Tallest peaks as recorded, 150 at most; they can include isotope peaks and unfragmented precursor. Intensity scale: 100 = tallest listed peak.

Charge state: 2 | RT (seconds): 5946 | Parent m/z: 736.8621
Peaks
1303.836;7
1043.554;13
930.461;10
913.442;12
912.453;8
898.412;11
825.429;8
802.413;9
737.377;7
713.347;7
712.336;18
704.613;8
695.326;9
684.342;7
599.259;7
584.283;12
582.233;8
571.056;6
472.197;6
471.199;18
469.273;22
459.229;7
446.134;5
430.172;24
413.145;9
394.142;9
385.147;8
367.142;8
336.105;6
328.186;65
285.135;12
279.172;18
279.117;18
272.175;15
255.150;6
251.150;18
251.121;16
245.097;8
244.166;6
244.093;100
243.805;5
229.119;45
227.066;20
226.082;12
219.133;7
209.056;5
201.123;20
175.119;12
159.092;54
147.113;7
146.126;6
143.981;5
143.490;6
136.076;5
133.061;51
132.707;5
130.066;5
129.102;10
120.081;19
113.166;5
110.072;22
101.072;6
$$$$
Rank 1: DQWLQDAFHISL, probability 99%
Chemical formula: C68H97N17O20; Theoretical neutral mass: 1471.7096 Da; Mass error: +0.0 ppm; Matched intensity: 47%; Bond coverage: 6 of 11; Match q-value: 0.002; Measured neutral mass: 1471.710 Da; Stretches of unproven order: D1-Q2, D6-F8, H9-I10, S11-L12
Peak labels:
219.133  y2
469.273  y4
802.413  y7
930.461  y8
1043.554  y9
244.093  b2
430.172  b3
201.123  y2-H2O
912.453  y8-H2O
913.442  y8-NH3
226.082  b2-H2O
227.066  b2-NH3
413.145  b3-NH3
251.150  internal HI
285.135  internal FH
471.199  internal DAFH
101.072  imm Q
110.072  imm H
120.081  imm F
159.092  imm W
245.097  b2 isotope

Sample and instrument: Organism(s): Homo sapiens. Sample conditions: strain: VCaP; material: prostate cancer cell line. Proteins were cut into peptides with trypsin. Spectra were recorded on Q Exactive Plus using HCD fragmentation.